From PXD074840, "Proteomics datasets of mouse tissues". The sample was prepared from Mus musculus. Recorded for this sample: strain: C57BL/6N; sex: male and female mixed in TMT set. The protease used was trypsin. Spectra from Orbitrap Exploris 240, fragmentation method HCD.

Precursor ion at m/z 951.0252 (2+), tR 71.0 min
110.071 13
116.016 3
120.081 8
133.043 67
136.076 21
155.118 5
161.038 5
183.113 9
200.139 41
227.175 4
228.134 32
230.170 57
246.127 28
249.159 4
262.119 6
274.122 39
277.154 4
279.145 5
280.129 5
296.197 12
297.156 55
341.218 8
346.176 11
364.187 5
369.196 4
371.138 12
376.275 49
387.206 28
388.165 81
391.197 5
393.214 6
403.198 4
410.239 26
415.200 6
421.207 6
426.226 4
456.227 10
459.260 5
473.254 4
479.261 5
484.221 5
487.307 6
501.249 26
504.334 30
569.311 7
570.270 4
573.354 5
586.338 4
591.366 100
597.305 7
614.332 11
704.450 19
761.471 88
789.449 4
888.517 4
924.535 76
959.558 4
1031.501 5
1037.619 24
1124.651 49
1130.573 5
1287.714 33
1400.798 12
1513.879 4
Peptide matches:
#1 NLC(+57.02)LLYSLYGISQK(+229.16) (confident, 99%)
Elemental formula: C84[13C]4H142N19[15N]O24S | Calculated mass: 1900.0331 Da | Precursor mass error: +1.4 ppm | Explained intensity: 80% | Bond coverage: 12 of 13 | Measured neutral mass: 1900.036 Da
Peak annotations:
  591.366 y(3)
  761.471 y(5)
  388.165 b(3)
  924.535 y(6)
  133.043 immonium C(cam)
  230.170 cleaved tag
  376.275 y(1)
  1124.651 y(8)
  200.139 a(2)
  274.122 int(LC(+57.02))
  1287.714 y(9)
  228.134 b(2)
  504.334 y(2)
  387.206 int(LC(+57.02)L)
  246.127 int(LC(+57.02)-CO)
  501.249 b(4)
  1037.619 y(7)
  136.076 immonium Y
  704.450 y(4)
  371.138 b(3)-NH3
  1400.798 y(10)
  614.332 b(5)
  346.176 int(LYS-H2O)
  597.305 b(5)-NH3
  421.207 int(SLYG)
  487.307 y(2)-NH3
  573.354 y(3)-H2O
  364.187 int(LYS)
  484.221 b(4)-NH3
  473.254 a(4)
  277.154 int(LY)
  1513.879 y(11)
  249.159 int(LY-CO)
  227.175 int(LL)
  586.338 a(5)